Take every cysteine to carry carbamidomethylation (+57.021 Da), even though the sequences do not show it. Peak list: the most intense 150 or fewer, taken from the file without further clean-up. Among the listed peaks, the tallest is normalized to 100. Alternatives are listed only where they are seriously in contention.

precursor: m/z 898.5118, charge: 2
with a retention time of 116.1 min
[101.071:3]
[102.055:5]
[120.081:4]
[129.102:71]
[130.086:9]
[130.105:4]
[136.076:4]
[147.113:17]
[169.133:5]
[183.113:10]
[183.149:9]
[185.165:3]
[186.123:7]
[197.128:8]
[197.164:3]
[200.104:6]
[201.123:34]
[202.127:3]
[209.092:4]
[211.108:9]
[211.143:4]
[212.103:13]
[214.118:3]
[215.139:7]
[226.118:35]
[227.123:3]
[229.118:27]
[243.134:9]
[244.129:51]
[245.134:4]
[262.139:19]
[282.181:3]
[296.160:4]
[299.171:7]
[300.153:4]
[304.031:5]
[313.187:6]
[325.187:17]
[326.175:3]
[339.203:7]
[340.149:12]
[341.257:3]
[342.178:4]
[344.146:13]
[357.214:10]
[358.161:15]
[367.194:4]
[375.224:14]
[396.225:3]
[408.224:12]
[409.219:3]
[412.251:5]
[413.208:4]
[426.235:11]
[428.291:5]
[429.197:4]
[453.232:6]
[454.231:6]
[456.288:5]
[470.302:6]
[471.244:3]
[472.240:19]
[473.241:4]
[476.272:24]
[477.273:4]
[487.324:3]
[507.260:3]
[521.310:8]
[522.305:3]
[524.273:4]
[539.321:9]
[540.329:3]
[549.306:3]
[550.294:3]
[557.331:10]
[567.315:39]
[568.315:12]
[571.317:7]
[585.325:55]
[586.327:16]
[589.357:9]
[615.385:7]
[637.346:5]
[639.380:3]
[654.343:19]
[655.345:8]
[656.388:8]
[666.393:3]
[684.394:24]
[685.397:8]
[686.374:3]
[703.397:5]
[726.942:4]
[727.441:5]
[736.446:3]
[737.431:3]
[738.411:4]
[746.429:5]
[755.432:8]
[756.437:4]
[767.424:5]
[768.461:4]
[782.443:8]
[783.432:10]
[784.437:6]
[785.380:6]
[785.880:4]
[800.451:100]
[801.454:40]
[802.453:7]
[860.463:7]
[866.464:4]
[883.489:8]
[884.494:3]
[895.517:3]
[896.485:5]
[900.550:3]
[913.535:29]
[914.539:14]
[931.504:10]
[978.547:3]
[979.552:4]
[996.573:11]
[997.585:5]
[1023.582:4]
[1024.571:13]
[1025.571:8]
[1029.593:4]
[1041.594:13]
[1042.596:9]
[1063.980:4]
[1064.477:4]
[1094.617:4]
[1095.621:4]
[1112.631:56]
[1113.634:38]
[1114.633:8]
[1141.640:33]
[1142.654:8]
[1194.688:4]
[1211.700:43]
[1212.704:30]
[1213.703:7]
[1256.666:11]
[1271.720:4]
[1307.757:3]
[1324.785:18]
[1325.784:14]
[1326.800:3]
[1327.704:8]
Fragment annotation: 800.451 y7, 129.102 y1-H2O, 1112.631 y10, 585.325 b5, 244.129 y2-H2O, 1211.700 y11, 801.454 y7 13C, 567.315 b5-H2O, 1113.634 y10 13C, 201.123 a2, 1212.704 y11 13C, 913.535 y8, 229.118 b2, 684.394 b6, 476.272 y4, 654.343 int(PNLTLD), 262.139 y2, 472.240 b4, 1324.785 y12, 325.187 int(LPN), 147.113 y1, 586.327 b5 13C, 1325.784 y12 13C, 375.224 y3, 914.539 y8 13C, 212.103 int(PN), 1041.594 y9, 1024.571 y9-NH3, 344.146 b3, 568.315 b5-H2O 13C, 996.573 b9, 426.235 int(PNLT), 783.432 y7-NH3, 357.214 y3-H2O, 557.331 a5, 539.321 int(PNLTL), 211.108 b2-H2O, 130.086 y1-NH3, 183.149 int(LP-CO), 589.357 y5, 1042.596 y9 13C, 655.345 int(PNLTLD) 13C, 685.397 b6 13C, 1114.633 y10 13C2, 883.489 b8, 755.432 b7, 1025.571 y9-NH3 13C, 197.128 int(LT-H2O), 782.443 y7-H2O, 339.203 int(QLP), 802.453 y7 13C2, 1213.703 y11 13C2, 215.139 int(LT), 299.171 int(VAQ), 200.104 int(AQ), 454.231 b4-H2O, 313.187 int(AQL), 784.437 y7-NH3 13C, 727.441 y13²⁺ 13C, 703.397 y6, 997.585 b9 13C, 477.273 y4 13C, 473.241 b4 13C, 726.942 y13²⁺, 1094.617 y10-H2O, 756.437 b7 13C, 245.134 y2-H2O 13C, 1023.582 y9-H2O, 130.105 y1-H2O 13C, 211.143 int(LP), 1095.621 y10-H2O 13C, 866.464 b8-NH3, 979.552 b9-NH3, 540.329 int(PNLTL) 13C, 895.517 y8-H2O, 341.257 int(KLV), 101.071 Imm-Q, 884.494 b8 13C, 686.374 y6-NH3, 202.127 a2 13C, 1307.757 y12-NH3
Plausible peptides: {"DLDKLVAQLPNLTLDK": "confident, 99%"}
PTMs: none
Molecular formula: C80H138N20O26
Share of listed intensity explained: 75%
Protein match: Periplasmic protein (HCBAA847_2262, A0AAI8QHX2)
Protein positions: 206-221
Species: Helicobacter cinaedi
Residues the ladder does not order: D1-L2
Probable second peptide in the scan: EVELADPIANMGAQLVK, charge 2, m/z 899.47; its peaks: 358.161 b3, 471.244 b4, 487.324 y4, 615.385 y6, 860.463 y8, 931.504 y9, 1141.640 y11, 1256.666 y12, 1327.704 y13

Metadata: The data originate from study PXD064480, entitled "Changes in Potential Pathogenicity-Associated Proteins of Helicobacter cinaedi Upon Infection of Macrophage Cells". This one is from Helicobacter cinaedi CCUG 18818 = ATCC BAA-847. Proteome of Helicobacter cinaedi strain BAA-847 was profiled under standard culture conditions and after 24 h infection of M1-type macrophages derived from donor blood, to find proteins linked to pathogenicity and foam cell formation. Recorded for this sample: strain: ATCC BAA-847. Cleavage enzyme: trypsin. Recorded on Q Exactive HF.